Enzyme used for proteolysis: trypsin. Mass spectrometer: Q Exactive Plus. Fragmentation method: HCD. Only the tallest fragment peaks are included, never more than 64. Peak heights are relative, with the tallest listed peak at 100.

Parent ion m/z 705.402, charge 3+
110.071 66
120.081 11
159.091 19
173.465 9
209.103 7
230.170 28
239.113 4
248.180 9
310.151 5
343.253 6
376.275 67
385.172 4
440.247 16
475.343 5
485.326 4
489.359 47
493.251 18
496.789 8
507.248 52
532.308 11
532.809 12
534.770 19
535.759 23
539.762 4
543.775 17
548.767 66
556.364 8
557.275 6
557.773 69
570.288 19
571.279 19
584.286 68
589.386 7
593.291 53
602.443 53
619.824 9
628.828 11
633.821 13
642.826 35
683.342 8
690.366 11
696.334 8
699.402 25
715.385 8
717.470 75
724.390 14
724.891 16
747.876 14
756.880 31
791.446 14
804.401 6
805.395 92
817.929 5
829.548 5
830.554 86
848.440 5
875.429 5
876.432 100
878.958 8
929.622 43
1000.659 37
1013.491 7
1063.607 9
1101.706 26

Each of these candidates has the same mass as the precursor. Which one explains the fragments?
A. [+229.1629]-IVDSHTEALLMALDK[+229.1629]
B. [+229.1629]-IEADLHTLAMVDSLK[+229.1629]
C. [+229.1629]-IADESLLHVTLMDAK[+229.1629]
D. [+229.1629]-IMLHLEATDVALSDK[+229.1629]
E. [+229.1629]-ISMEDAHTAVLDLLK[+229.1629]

Final answer: E, [+229.1629]-ISMEDAHTAVLDLLK[+229.1629]. Compare the matched b and y ions: 2 for A, 4 for B, 2 for C, 2 for D and 18 for E.

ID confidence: 99%
Peaks accounted for: imm. H (110.07); internal-AH (209.10); whole tag (230.17); internal-HT (239.11); internal-AHT (310.15); b1 (343.25); y1 (376.28); y2 (489.36); b7++ (507.25); b8-H2O++ (548.77); b8++ (557.77); b9-H2O++ (584.29); b9++ (593.29); y3 (602.44); b10-H2O++ (633.82); b10++ (642.83); b4 (690.37); prec-H2O+++ (699.40); y4 (717.47); b12-H2O++ (747.88); b12++ (756.88); b5 (805.40); y5 (830.55); a6 (848.44); b6 (876.43); y6 (929.62); y7 (1000.66); b7 (1013.49); y8 (1101.71)